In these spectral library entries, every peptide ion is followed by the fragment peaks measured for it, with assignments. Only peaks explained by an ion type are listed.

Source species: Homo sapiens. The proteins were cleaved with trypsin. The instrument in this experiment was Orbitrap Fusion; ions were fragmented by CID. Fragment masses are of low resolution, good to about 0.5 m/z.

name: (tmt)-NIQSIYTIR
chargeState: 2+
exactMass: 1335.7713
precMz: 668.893
mz: [344.30, 429.35, 457.37, 552.36, 585.39, 660.33, 672.34, 752.38, 767.59, 785.50, 880.54, 948.69, 993.55]
intensity: [343, 173, 235, 126, 318, 999, 187, 269, 236, 590, 448, 368, 406]
ann: ["b1", "a2", "b2", "y4", "b3", "prec-H2O 2+", "b4", "y6", "b5-H2O", "b5", "y7", "b6", "y8"]
P(correct): 99%

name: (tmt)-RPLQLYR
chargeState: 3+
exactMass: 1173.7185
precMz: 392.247
mz: [136.16, 175.18, 193.75, 298.81, 338.29, 362.88, 386.63, 419.40, 451.29, 452.19, 500.97, 579.39, 580.42, 707.52, 789.67]
intensity: [73, 220, 73, 61, 197, 274, 409, 599, 450, 95, 999, 588, 74, 54, 125]
ann: ["immonium Y", "y1", "b1 2+", "b3 2+", "y2", "b4 2+", "prec-H2O 3+", "b5 2+", "y3", "y3 isotope", "b6 2+", "y4", "y4 isotope", "b4-NH3", "y6"]
P(correct): 99%

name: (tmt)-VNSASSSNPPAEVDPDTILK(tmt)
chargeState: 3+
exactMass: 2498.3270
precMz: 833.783
mz: [376.30, 458.26, 489.39, 490.36, 602.44, 686.20, 688.31, 735.68, 762.74, 775.31, 792.80, 818.47, 862.31, 915.25, 916.38, 949.36, 959.26, 976.19, 997.34, 1006.20, 1030.31, 1031.31, 1062.70, 1129.38]
intensity: [138, 60, 280, 84, 38, 192, 41, 263, 999, 57, 81, 83, 71, 218, 101, 78, 41, 527, 387, 183, 233, 164, 225, 51]
ann: ["y1", "y6 2+", "y2", "y2 isotope", "y3", "b12 2+ or y4-NH3", "b5", "b13 2+", "y12 2+", "b6", "b14 2+", "y5", "b7", "y6", "y6 isotope", "b17 2+", "b8-NH3", "b8", "b18-H2O 2+", "b18 2+", "y7", "y7 isotope", "b19 2+", "y8"]
P(correct): 99%

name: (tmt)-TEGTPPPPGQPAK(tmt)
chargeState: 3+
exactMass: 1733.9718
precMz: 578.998
mz: [272.77, 358.46, 376.30, 406.95, 447.35, 455.36, 462.34, 503.97, 511.01, 517.33, 532.43, 544.35, 545.53, 559.49, 596.45, 600.36, 618.32, 619.36, 645.06, 672.38, 697.30, 715.39, 812.30, 826.62]
intensity: [172, 80, 78, 95, 87, 79, 63, 75, 101, 44, 43, 708, 152, 999, 407, 70, 598, 109, 46, 38, 38, 28, 39, 89]
ann: ["y3 2+", "b5 2+ or y1-H2O", "y1", "b6 2+", "y2", "b7 2+", "y7 2+", "b8 2+", "y8 2+", "b3", "b9 2+", "y3", "y3 isotope", "y9 2+", "b10 2+", "b4-H2O", "b4", "b4 isotope", "b11 2+", "y4", "b5-H2O", "b5", "b6", "y6"]
P(correct): 99%

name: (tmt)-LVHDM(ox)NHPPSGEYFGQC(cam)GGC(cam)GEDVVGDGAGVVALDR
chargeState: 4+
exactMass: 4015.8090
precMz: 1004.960
mz: [573.33, 574.32, 672.30, 729.43, 730.39, 800.28, 857.33, 858.48, 861.89, 892.71, 935.70, 972.26, 981.97, 1028.05, 1029.22, 1030.32, 1073.31, 1097.16, 1116.06, 1128.33, 1129.25, 1149.26, 1182.32]
intensity: [194, 58, 49, 288, 89, 70, 184, 96, 86, 230, 254, 109, 75, 213, 677, 391, 173, 724, 387, 263, 210, 999, 838]
ann: ["y5", "y5 isotope", "y6", "y7", "y7 isotope", "y8", "y9", "y9 isotope", "b13 2+", "y19-H2O 2+ or b22 3+", "b14 2+", "y10", "y20 2+", "b16 2+", "y11", "y11 isotope", "b28 3+", "b29 3+", "b30 3+", "y12", "y12 isotope", "b31 3+", "b32 3+"]
P(correct): 99%